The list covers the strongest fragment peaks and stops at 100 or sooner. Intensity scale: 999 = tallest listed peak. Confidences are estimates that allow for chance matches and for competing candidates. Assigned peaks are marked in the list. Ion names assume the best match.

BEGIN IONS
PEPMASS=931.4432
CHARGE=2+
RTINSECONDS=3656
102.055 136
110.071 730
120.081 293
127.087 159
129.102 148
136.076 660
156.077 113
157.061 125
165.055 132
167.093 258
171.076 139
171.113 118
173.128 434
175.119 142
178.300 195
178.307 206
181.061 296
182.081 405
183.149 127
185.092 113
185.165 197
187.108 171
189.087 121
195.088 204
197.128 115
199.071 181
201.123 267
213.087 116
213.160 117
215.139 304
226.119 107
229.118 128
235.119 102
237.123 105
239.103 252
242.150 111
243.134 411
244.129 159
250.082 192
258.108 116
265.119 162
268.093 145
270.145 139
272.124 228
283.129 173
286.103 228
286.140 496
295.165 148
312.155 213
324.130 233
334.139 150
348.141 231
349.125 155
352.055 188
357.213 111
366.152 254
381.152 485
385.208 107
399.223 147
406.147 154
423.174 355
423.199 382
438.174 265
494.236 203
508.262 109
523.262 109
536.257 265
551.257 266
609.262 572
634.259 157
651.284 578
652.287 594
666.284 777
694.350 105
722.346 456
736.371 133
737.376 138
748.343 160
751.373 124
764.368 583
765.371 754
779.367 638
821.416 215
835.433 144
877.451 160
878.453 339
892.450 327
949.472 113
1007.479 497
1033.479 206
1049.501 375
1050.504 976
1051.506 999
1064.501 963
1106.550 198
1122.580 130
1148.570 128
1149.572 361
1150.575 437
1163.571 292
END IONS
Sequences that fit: none found

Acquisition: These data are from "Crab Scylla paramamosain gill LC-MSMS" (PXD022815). Origin (species): Scylla paramamosain. Gill proteins extracted with 8 M urea and sonication, cleaned up, separated by SDS-PAGE in five fractions, in-gel trypsin digestion, fractions pooled; C18 nanoLC with 194 min gradient on Orbitrap Fusion Lumos, DDA HCD; MaxQuant LFQ. Proteins were digested with trypsin. Mass spectrometer Orbitrap Fusion Lumos, fragmentation HCD.